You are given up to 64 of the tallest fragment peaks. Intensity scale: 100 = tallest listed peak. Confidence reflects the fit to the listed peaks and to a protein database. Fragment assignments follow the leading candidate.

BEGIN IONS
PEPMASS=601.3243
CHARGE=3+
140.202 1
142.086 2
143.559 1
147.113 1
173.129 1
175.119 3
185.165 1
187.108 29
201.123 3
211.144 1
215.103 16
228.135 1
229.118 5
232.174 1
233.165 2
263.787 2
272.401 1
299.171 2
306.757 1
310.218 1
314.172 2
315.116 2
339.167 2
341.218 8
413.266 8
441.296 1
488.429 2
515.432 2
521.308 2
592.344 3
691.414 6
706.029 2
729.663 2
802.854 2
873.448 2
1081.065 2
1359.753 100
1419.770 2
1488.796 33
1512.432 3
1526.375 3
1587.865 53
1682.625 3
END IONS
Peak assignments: none
Peptide matches: no reliable match
Observed mass: 1800.951 Da

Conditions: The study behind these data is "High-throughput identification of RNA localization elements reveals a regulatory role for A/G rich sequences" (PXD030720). The biological material was derived from Mus musculus. Recorded for this sample: material: RNA pull-down eluate from differentiated neuronal cell lysate; extract: desthiobiotinylated RNA affinity purification. The peptides result from digestion with trypsin. Mass spectrometer used: Q Exactive HF. Fragment m/z values are singly charged equivalents where a charge could be assigned, and as recorded otherwise.